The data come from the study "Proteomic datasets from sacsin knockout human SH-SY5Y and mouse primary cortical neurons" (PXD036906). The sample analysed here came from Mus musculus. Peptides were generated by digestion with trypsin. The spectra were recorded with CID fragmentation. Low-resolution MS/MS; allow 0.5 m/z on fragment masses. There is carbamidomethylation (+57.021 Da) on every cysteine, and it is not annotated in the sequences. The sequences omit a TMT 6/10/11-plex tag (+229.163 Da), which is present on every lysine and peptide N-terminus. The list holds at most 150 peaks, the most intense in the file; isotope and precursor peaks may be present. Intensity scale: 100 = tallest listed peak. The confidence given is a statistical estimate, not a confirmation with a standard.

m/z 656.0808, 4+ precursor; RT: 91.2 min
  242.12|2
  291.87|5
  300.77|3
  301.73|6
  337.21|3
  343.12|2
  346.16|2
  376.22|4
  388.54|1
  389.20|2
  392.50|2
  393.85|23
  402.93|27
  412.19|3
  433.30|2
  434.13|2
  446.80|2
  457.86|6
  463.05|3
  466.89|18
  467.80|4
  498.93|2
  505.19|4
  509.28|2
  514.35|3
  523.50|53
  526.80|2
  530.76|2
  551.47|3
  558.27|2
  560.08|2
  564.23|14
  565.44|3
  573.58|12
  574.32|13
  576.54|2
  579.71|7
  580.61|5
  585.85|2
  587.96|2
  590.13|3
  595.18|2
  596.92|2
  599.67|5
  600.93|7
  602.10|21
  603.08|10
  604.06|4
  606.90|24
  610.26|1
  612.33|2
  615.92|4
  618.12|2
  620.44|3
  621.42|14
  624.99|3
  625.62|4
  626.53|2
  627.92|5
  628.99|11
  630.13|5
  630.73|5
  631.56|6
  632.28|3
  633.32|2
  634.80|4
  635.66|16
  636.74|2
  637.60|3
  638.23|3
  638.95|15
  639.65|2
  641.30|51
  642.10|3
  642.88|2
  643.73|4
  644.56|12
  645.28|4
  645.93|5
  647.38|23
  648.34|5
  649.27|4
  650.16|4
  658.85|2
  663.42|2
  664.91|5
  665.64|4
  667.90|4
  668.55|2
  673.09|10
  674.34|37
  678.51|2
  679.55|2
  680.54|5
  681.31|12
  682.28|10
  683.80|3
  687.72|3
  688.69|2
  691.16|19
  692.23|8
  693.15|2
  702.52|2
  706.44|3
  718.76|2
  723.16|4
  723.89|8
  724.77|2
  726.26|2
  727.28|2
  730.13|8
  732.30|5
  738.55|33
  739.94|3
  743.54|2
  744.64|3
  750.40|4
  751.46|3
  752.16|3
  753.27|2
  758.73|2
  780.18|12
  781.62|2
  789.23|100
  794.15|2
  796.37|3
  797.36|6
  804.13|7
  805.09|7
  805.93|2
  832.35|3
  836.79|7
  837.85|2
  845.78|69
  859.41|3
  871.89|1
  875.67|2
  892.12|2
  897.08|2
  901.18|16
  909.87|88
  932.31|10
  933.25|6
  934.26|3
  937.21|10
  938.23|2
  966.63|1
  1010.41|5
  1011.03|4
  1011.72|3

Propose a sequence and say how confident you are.
SICTLQITDTTGSHQFPAMQR, 0.99

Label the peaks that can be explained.
789.23 = y14++; 909.87 = y16++; 845.78 = y15++; 523.50 = b7++; 738.55 = y13++; 402.93 = b5++; 606.90 = y16+++; 602.10 = y5+; 466.89 = b6++; 564.23 = y15+++; 621.42 = y11-H2O++; 644.56 = y17+++; 681.31 = y12++; 937.21 = b15++; 603.08 = y5+ isotope; 673.09 = b10-H2O++; 505.19 = y4+

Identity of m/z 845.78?
m/z 845.78 is identified as y15++, representing the last 15 residues (ITDTTGSHQFPAMQR), charge 2+.

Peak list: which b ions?
b5, b6, b7 and b15.

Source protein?
GTP-binding protein Di-Ras2 (Diras2, Q5PR73), residues 53 to 73.

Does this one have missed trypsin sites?
The peptide contains none.